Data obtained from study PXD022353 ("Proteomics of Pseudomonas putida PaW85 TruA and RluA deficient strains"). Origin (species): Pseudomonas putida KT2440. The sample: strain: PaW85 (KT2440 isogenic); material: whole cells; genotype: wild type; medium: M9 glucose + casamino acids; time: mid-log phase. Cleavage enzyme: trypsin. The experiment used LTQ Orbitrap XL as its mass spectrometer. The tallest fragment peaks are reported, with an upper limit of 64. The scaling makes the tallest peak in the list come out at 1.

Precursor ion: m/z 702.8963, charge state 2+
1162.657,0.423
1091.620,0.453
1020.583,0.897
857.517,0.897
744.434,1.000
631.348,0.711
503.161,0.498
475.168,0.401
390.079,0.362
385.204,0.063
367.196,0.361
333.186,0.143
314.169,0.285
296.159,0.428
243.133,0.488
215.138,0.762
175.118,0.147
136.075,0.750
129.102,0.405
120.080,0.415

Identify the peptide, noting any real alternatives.
- ELAAYLLNALASR, near certain, 99%

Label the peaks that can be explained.
175.118 [y1]; 333.186 [y3]; 631.348 [y6]; 744.434 [y7]; 857.517 [y8]; 1020.583 [y9]; 1091.620 [y10]; 1162.657 [y11]; 243.133 [b2]; 314.169 [b3]; 385.204 [b4]; 296.159 [b3-H2O]; 367.196 [b4-H2O]; 215.138 [a2]; 136.075 [imm Y]

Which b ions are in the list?
b2, b3 and b4.

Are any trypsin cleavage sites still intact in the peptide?
There are none.

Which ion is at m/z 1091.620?
It is y10 at m/z 1091.620: the last 10 residues (AYLLNALASR), charge 1+.

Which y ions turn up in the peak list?
y1, y3, y6, y7, y8, y9, y10 and y11.